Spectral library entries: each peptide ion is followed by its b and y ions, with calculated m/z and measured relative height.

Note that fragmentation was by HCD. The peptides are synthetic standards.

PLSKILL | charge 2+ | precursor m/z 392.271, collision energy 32
132.102 0.800 (y1)
211.144 0.950 (b2)
213.639 0.040 (b4(2+))
245.186 0.670 (y2)
270.181 0.660 (b5(2+))
298.176 0.530 (b3)
326.723 0.320 (b6(2+))
358.270 0.110 (y3)
426.271 1.000 (b4)
486.365 0.240 (y4)
539.355 0.760 (b5)
573.397 0.830 (y5)
652.439 0.210 (b6)
686.481 0.330 (y6)

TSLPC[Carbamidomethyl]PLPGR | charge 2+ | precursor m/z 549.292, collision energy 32
175.119 0.020 (y1)
189.087 0.110 (b2)
270.169 0.020 (y5(2+))
329.193 0.120 (y3)
350.184 0.090 (y6(2+))
398.710 0.490 (y7(2+))
442.277 0.020 (y4)
455.252 0.090 (y8(2+))
539.330 0.880 (y5)
699.361 0.140 (y6)
796.413 1.000 (y7)
909.497 0.040 (y8)

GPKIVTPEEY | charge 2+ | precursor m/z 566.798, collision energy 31
155.081 0.070 (b2)
182.081 1.000 (y1)
283.176 0.200 (b3)
298.692 0.020 (b6(2+))
311.124 0.100 (y2)
347.218 0.080 (b7(2+))
396.261 0.270 (b4)
411.740 0.070 (b8(2+))
440.166 0.020 (y3)
476.261 0.050 (b9(2+))
495.329 0.420 (b5)
537.219 0.320 (y4)
596.377 0.830 (b6)
638.267 0.140 (y5)
693.429 0.020 (b7)
822.472 0.370 (b8)
951.515 0.240 (b9)

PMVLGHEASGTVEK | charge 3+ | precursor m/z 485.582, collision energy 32
147.113 0.830 (y1)
229.101 0.800 (b2)
276.155 0.440 (y2)
318.170 0.560 (b6(2+))
328.169 0.280 (b3)
375.224 0.230 (y3)
382.692 0.390 (b7(2+))
418.210 0.110 (b8(2+))
476.271 0.150 (y4)
479.235 0.690 (y9(2+))
490.237 0.200 (b10(2+))
498.274 0.170 (b5)
507.746 0.740 (y10(2+))
533.293 0.230 (y5)
540.761 0.110 (b11(2+))
564.288 0.870 (y11(2+))
613.822 0.960 (y12(2+))
620.325 0.610 (y6)
635.333 0.220 (b6)
679.343 1.000 (y13(2+))
691.362 0.970 (y7)
820.405 0.820 (y8)
835.413 0.090 (b8)
957.464 0.140 (y9)
979.467 0.060 (b10)
1014.485 0.530 (y10)
1080.514 0.160 (b11)
1127.569 0.180 (y11)

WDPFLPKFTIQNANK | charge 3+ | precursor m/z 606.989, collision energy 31
147.113 0.110 (y1)
261.156 0.130 (y2)
302.114 0.310 (b2)
332.193 0.050 (y3)
344.193 0.020 (y6(2+))
399.166 0.010 (b3)
446.236 0.100 (y4)
532.298 0.060 (y9(2+))
546.235 0.010 (b4)
574.294 0.180 (y5)
580.825 0.600 (y10(2+))
637.367 0.320 (y11(2+))
659.319 0.040 (b5)
687.378 0.140 (y6)
710.901 0.220 (y12(2+))
759.427 1.000 (y13(2+))
788.426 0.190 (y7)
816.941 0.150 (y14(2+))
935.495 0.220 (y8)
1063.589 0.040 (y9)
1160.642 0.500 (y10)
1273.726 0.030 (y11)

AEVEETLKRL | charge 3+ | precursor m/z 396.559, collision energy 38
132.102 0.056 (y1)
201.087 0.347 (b2)
288.203 0.389 (y2)
315.719 0.125 (y5(2+))
380.240 0.056 (y6(2+))
416.298 0.819 (y3)
444.761 0.083 (y7(2+))
529.382 0.556 (y4)
630.430 1.000 (y5)
759.472 0.958 (y6)
888.515 0.917 (y7)

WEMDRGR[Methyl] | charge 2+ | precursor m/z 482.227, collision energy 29
189.135 0.236 (y1)
246.156 0.056 (y2)
259.146 0.292 (y4(2+))
316.129 0.258 (b2)
324.666 1.000 (y5(2+))
389.187 0.157 (y6(2+))
402.257 0.303 (y3)
562.197 0.056 (b4)
777.367 0.067 (y6)

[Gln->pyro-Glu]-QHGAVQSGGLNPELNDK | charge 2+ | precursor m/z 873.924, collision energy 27
147.113 0.080 (y1)
249.098 0.300 (b2)
262.140 0.130 (y2)
306.120 0.280 (b3)
376.183 0.330 (y3)
377.157 1.000 (b4)
476.225 0.880 (b5)
489.267 0.230 (y4)
604.284 0.510 (b6)
618.309 0.040 (y5)
636.315 0.010 (y12(2+))
685.849 0.010 (y13(2+))
691.316 0.120 (b7)
715.362 0.720 (y6)
748.337 0.050 (b8)
749.878 0.020 (y15(2+))
805.359 0.090 (b9)
829.405 0.220 (y7)
918.443 0.150 (b10)
942.489 0.040 (y8)
999.511 0.110 (y9)
1032.486 0.440 (b11)
1056.532 0.260 (y10)
1129.538 0.010 (b12)
1143.564 0.480 (y11)
1258.581 0.090 (b13)
1271.623 0.330 (y12)
1370.691 0.150 (y13)
1371.665 0.120 (b14)
1441.728 0.030 (y14)
1485.708 0.030 (b15)
1498.750 0.070 (y15)
1600.735 0.030 (b16)

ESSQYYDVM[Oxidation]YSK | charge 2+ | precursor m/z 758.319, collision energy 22
147.113 0.070 (y1)
217.082 0.070 (b2)
234.145 0.180 (y2)
304.114 0.030 (b3)
397.208 0.210 (y3)
432.173 0.130 (b4)
461.205 0.010 (y7(2+))
542.736 0.010 (y8(2+))
544.244 0.280 (y4)
595.236 0.160 (b5)
606.766 0.090 (y9(2+))
643.312 0.160 (y5)
650.282 0.210 (y10(2+))
693.798 0.040 (y11(2+))
873.326 0.040 (b7)
921.402 1.000 (y7)
972.395 0.040 (b8)
1084.466 0.700 (y8)
1119.430 0.040 (b9)
1212.524 0.070 (y9)
1282.493 0.040 (b10)
1299.556 0.100 (y10)
1369.525 0.020 (b11)